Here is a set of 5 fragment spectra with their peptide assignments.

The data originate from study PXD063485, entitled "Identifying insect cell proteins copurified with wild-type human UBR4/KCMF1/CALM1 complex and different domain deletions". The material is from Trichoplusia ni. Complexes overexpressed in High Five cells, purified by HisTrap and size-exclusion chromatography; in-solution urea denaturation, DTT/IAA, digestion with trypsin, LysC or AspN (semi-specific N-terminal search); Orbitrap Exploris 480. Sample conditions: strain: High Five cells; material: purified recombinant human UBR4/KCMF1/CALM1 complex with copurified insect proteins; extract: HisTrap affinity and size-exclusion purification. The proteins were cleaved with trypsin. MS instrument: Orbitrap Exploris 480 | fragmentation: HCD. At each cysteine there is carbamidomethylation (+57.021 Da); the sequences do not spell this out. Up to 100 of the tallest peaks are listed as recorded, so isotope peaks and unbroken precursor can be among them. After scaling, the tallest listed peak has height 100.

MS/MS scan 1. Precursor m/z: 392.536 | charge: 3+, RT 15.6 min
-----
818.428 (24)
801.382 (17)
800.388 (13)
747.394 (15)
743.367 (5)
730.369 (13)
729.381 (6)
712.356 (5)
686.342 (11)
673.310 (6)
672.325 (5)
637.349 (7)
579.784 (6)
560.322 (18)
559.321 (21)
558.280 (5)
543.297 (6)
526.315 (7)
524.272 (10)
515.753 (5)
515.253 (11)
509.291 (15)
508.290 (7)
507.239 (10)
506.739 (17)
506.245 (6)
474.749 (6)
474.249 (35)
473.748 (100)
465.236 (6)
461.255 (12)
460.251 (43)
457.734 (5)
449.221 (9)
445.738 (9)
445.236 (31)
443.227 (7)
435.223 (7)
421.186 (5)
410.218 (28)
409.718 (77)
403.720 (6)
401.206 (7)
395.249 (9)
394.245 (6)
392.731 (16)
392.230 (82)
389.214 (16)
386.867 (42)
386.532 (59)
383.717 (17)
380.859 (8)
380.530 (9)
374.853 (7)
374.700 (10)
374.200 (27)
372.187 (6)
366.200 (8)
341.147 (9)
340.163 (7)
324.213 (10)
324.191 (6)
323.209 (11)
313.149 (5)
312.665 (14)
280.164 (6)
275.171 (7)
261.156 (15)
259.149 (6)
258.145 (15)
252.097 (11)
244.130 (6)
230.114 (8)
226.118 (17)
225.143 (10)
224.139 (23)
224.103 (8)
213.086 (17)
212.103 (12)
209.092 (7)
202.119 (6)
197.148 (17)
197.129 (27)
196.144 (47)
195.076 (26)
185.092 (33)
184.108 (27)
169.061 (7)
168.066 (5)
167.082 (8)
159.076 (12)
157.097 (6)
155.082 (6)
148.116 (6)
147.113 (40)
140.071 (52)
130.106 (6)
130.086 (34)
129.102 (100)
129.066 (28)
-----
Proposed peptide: QTGAAGRICNK (confidence 99%)
Annotated peaks: int. GA 129.07 | y1-H2O 129.10 | y1-NH3 130.09 | y1-H2O isotope 130.11 | y1 147.11 | y1 isotope 148.12 | int. TG 159.08 | a2 202.12 | b2-H2O 212.10 | b2-NH3 213.09 | b2 230.11 | y2-NH3 244.13 | y2 261.16 | b7-H2O++ 312.67 | b4-H2O 340.16 | b4-NH3 341.15 | y6++ 374.20 | y6++ isotope 374.70 | precursor-H2O+++ 386.53 | precursor-H2O+++ isotope 386.87 | y7-NH3++ 401.21 | y7++ 409.72 | y7++ isotope 410.22 | y3 421.19 | y8++ 445.24 | y8++ isotope 445.74 | b9-H2O++ 449.22 | y9-NH3++ 465.24 | y9++ 473.75 | y9++ isotope 474.25 | y9++ 2nd isotope 474.75 | b10-H2O++ 506.25 | b10-NH3++ 506.74 | b10-NH3++ isotope 507.24 | b10++ 515.25 | b10++ isotope 515.75 | y10++ 524.27 | y6-NH3 730.37 | y6 747.39 | y7 818.43

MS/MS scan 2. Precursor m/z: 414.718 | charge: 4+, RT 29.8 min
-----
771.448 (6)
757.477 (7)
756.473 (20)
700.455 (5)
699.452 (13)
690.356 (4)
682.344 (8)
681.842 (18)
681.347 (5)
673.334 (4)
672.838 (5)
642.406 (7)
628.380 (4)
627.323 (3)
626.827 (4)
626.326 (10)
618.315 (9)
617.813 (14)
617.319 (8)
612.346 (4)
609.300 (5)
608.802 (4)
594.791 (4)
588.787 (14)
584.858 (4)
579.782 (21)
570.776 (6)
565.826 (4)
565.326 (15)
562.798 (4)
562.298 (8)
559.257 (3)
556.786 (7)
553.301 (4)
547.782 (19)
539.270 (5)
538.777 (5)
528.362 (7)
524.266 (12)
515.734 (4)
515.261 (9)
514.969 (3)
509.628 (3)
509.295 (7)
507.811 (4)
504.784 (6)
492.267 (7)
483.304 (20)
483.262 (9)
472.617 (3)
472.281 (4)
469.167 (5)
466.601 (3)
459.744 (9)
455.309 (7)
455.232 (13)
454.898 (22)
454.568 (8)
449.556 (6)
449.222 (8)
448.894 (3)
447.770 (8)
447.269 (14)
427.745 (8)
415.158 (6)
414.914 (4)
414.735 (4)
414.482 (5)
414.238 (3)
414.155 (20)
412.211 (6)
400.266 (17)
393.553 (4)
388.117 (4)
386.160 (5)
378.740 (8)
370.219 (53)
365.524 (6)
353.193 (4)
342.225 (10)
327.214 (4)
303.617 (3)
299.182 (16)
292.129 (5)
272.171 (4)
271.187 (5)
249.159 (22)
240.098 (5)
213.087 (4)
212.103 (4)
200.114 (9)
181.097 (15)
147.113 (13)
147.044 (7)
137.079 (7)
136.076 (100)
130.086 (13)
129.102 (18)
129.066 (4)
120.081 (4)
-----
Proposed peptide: LYQQDDHGPVRTVK (confidence 99%)
Annotated peaks: y1-H2O 129.10 | y1-NH3 130.09 | immonium Y 136.08 | immonium Y isotope 137.08 | y1 147.11 | a2 249.16 | int. YQ 292.13 | y7++ 378.74 | y8++ 447.27 | y8++ isotope 447.77 | y9++ 504.78 | b4-H2O 515.26 | y10++ 562.30 | y10++ isotope 562.80 | y11-H2O++ 617.32 | y11-NH3++ 617.81 | y11-NH3++ isotope 618.32 | y11++ 626.33 | y11++ isotope 626.83 | y11++ 2nd isotope 627.32 | y12-H2O++ 681.35 | y12-NH3++ 681.84 | y12-NH3++ isotope 682.34 | y12++ 690.36 | y6 699.45 | y6 isotope 700.46 | y7 756.47 | y7 isotope 757.48

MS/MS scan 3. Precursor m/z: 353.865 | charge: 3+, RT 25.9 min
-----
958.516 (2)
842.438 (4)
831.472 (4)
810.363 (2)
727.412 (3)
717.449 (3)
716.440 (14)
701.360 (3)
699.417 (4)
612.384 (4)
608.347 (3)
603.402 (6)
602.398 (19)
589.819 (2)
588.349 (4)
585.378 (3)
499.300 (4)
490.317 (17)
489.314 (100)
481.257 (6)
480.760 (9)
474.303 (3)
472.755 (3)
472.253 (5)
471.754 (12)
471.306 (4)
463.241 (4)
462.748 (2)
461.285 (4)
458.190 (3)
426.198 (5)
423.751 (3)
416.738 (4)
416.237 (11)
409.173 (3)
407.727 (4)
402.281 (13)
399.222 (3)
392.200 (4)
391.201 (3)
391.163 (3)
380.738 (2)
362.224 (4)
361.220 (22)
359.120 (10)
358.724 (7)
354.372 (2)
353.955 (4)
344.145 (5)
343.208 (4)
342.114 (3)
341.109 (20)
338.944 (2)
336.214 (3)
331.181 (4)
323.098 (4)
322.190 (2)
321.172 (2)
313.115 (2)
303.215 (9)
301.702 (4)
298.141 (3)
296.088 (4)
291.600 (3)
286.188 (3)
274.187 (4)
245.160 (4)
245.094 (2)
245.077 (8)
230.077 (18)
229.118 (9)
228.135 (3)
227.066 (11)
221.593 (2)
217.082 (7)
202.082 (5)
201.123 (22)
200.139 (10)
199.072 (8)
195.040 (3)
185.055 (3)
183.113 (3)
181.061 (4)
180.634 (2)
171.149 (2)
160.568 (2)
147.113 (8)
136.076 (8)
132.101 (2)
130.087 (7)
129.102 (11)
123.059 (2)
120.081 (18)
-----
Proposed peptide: VEDNISVRK (confidence 99%)
Annotated peaks: y1-H2O 129.10 | y1-NH3 130.09 | y1 147.11 | int. NI-CO 200.14 | a2 201.12 | int. DN-CO 202.08 | int. ED-CO 217.08 | int. ED-H2O 227.07 | int. NI 228.14 | b2 229.12 | int. DN 230.08 | int. ED 245.08 | y4++ 245.16 | y2-NH3 286.19 | y5++ 301.70 | y2 303.22 | int. EDN-H2O 341.11 | int. EDN-H2O isotope 342.11 | int. SVR 343.21 | b3 344.15 | y6++ 358.72 | int. EDN 359.12 | y3 402.28 | y7-NH3++ 407.73 | y7++ 416.24 | y7++ isotope 416.74 | b4 458.19 | y4-H2O 471.31 | y8-H2O++ 471.75 | y8-H2O++ isotope 472.25 | y8-H2O++ 2nd isotope 472.76 | y8++ 480.76 | y8++ isotope 481.26 | y4 489.31 | y4 isotope 490.32 | y5-NH3 585.38 | y5 602.40 | y5 isotope 603.40 | y6-NH3 699.42 | y6 716.44 | y6 isotope 717.45 | y7 831.47

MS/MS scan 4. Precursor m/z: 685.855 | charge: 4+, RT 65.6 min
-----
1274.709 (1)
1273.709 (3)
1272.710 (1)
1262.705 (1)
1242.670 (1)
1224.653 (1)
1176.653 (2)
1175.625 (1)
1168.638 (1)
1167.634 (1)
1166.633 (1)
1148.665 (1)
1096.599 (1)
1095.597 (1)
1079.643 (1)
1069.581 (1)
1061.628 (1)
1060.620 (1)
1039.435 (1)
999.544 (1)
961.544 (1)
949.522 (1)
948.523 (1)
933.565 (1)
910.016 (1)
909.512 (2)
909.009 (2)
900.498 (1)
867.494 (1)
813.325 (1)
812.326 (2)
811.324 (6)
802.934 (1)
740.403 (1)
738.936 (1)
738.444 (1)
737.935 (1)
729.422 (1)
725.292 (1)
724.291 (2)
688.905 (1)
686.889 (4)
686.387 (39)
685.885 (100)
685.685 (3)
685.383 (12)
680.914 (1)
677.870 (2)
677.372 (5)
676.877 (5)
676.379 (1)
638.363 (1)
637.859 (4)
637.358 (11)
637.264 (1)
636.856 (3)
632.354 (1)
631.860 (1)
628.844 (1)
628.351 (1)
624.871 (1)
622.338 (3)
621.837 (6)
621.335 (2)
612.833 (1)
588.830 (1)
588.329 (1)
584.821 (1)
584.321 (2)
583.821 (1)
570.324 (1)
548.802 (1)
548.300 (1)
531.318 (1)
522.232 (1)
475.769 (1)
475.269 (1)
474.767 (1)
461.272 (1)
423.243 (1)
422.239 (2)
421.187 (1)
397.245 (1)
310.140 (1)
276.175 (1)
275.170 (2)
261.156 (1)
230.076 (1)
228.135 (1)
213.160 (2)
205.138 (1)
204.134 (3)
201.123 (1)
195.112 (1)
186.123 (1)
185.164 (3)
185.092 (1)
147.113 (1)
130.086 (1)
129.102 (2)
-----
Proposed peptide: VITTVKPKPDPALNINDISSDTCNK (confidence 90%)
Annotated peaks: y1-H2O 129.10 | y1-NH3 130.09 | y1 147.11 | a2 185.16 | b2 213.16 | y2 261.16 | int. PDP 310.14 | b4-H2O 397.25 | y3 421.19 | y4 522.23 | b10-H2O++ 531.32 | y5 637.26 | b13++ 680.91 | y6 724.29 | y6 isotope 725.29 | b14-NH3++ 729.42 | b14++ 737.94 | b21+++ 740.40 | y7 811.32 | y7 isotope 812.33 | y7 2nd isotope 813.33 | b17-NH3++ 900.50 | b17++ 909.01 | b17++ isotope 909.51 | b17++ 2nd isotope 910.02 | y9 1039.44 | b10-H2O 1061.63 | b10 1079.64

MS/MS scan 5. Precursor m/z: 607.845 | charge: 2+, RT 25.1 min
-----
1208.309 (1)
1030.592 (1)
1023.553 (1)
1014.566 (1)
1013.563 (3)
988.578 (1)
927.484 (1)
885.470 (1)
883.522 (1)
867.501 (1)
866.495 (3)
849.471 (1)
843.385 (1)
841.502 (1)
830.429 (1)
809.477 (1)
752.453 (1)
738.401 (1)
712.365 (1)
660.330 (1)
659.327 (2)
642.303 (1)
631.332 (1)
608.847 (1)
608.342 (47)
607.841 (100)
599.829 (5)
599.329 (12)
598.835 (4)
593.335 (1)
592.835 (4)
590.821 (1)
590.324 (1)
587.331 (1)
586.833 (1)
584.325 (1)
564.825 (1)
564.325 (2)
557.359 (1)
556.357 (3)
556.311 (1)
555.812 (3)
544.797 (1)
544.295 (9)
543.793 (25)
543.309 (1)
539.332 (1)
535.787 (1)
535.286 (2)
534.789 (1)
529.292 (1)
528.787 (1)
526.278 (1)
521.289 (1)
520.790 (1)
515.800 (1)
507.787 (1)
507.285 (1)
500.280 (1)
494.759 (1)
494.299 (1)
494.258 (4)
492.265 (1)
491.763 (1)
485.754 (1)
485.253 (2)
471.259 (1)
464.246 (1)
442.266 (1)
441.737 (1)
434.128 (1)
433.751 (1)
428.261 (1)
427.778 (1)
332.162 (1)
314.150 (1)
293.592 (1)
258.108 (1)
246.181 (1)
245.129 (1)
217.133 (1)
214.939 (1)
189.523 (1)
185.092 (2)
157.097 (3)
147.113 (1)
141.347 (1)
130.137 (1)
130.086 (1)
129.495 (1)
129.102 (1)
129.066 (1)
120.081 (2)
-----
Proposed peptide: SPFGGGRPGRVK (confidence 90%)
Annotated peaks: immonium F 120.08 | y1-H2O 129.10 | y1-NH3 130.09 | y1 147.11 | a2 157.10 | b2 185.09 | int. PF-CO 217.13 | int. PF 245.13 | y2 246.18 | b3-H2O 314.15 | b3 332.16 | y9-NH3++ 433.75 | y9++ 442.27 | b10++ 485.25 | b10++ isotope 485.75 | y10-NH3++ 507.29 | y10-NH3++ isotope 507.79 | y10++ 515.80 | b11-NH3++ 526.28 | b11++ 534.79 | y5-NH3 539.33 | y11-NH3++ 555.81 | y11-NH3++ isotope 556.31 | y5 556.36 | y5 isotope 557.36 | y11++ 564.33 | y11++ isotope 564.83 | precursor-H2O++ 598.84 | precursor-NH3++ 599.33 | precursor-NH3++ isotope 599.83 | precursor++ 607.84 | precursor++ isotope 608.34 | precursor++ 2nd isotope 608.85 | a7 631.33 | b7-NH3 642.30 | b7 659.33 | b7 isotope 660.33 | y7-NH3 752.45 | y8-NH3 809.48 | y9-NH3 866.50 | y9-NH3 isotope 867.50 | y9 883.52 | y10-NH3 1013.56 | y10-NH3 isotope 1014.57 | y10 1030.59